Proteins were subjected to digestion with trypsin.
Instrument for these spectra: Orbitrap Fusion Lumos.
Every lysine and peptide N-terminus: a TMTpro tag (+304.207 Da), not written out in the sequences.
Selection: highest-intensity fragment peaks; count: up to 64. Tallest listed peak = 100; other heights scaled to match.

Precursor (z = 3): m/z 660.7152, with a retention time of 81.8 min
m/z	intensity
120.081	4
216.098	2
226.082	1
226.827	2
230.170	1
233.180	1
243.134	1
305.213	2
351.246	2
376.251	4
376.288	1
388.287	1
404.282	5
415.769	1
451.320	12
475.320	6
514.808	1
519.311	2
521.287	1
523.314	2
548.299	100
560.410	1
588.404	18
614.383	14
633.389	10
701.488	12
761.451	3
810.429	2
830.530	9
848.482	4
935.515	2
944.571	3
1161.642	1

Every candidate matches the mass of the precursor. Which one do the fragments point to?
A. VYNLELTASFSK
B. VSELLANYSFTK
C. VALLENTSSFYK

C. A count of matched b and y ions gives 2 for A, 2 for B and 11 for C.

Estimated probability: 0.99
Assignments:
120.081: F immonium
305.213: whole tag
376.288: a1
404.282: b1
451.320: y1
475.320: b2
560.410: a3
588.404: b3
614.383: y2
701.488: b4
761.451: y3
830.530: b5
848.482: y4
935.515: y5
944.571: b6